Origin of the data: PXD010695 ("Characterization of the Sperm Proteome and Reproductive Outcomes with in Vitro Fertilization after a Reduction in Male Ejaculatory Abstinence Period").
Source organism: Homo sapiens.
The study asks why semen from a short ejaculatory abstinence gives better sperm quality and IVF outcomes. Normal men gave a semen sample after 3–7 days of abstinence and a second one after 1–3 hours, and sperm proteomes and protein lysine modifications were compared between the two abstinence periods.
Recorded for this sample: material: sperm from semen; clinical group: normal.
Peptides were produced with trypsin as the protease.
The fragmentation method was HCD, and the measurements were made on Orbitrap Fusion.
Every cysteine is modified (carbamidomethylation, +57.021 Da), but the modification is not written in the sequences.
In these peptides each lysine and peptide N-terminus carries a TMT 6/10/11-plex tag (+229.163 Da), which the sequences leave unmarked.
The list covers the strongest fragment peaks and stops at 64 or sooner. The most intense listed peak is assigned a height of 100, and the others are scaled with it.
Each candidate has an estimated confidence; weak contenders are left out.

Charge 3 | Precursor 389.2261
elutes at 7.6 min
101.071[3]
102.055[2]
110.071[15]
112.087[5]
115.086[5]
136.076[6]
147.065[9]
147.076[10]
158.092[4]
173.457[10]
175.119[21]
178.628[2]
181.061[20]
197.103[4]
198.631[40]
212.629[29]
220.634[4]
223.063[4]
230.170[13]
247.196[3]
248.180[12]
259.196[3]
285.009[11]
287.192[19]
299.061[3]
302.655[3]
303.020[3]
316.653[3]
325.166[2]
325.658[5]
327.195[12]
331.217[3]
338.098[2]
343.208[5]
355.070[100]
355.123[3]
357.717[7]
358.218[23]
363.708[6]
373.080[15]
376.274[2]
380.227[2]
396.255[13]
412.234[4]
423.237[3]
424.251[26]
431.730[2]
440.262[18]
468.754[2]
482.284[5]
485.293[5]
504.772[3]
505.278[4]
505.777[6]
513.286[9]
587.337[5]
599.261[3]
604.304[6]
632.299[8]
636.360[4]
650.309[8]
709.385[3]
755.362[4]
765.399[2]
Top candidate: GPEGRPPAR - high, 99%
Modified residues: only the fixed ones
Calculated mass: 1164.6566 Da
Mass error: -0.1 ppm
Share of listed intensity explained: 24%
Cleavages seen: 5 of 8
Neutral mass: 1164.656 Da
Order not fixed by the main ion series: P2-E3, G4-R5, P7-A8
Peak labels: {"y(1)": 175.119, "y(3)": 343.208, "y(4)": 440.262, "y(4)++": 220.634, "y(6)++": 327.195, "b(1)": 287.192, "b(3)": 513.286, "b(5)++": 363.708, "b(6)++": 412.234, "y(1)-NH3": 158.092, "y(4)-NH3": 423.237, "y(6)-NH3": 636.360, "y(7)-NH3": 765.399, "y(8)-NH3++": 431.730, "b(5)-NH3": 709.385, "a(1)": 259.196, "a(3)": 485.293, "immonium E": 102.055, "immonium R-NH3": 112.087, "whole tag": 230.170}